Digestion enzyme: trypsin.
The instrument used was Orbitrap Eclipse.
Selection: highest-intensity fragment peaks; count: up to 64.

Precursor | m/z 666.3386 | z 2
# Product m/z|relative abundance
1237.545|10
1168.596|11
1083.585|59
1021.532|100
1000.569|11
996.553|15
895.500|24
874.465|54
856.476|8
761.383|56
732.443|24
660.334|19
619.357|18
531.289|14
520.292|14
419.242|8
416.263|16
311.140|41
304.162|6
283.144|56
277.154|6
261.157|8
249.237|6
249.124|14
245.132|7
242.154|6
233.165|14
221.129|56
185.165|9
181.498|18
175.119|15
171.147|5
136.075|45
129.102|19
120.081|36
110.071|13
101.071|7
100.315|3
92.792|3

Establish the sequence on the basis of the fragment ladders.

Precursor: m/z 666.3386; charge: 2+; neutral mass: 1330.663 Da.

y ladder, read from the C-terminal end, beginning with water plus a proton (19.018):
y1 175.119: +156.101 = R
y3 416.263: +241.144 = a gap consistent with L/I + Q
y4 531.289: +115.026 = D
y5 660.334: +129.045 = E
y6 761.383: +101.049 = T
y7 874.465: +113.082 = L/I
y8 1021.532: +147.067 = F
y9 1168.596: +147.064 = F
Intact peptide (MH+) less the final y ion: 163.07 = Y

These singly charged ions give only part of the sequence: YFFLTED(241.144 Da)R. L is written for L/I.

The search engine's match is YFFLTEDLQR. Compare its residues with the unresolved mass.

241.144 Da is LQ, whose residues add up to 241.143.
Peptide mass: 1330.656 Da (calculated).

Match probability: 0.99
Peaks accounted for:
- immonium Q, 101.071
- immonium F, 120.081
- immonium Y, 136.075
- y1, 175.119
- a2, 283.144
- b2, 311.140
- y3, 416.263
- y4, 531.289
- y5, 660.334
- y6, 761.383
- y7, 874.465
- y8, 1021.532
- y9, 1168.596
Likely also present: TFSTYLVTFPR, 2+, precursor 666.35. Ions: b2 249.124, y3 419.242, y4 520.292, y5 619.357, y6 732.443, y7 895.500, y8 996.553, y9 1083.585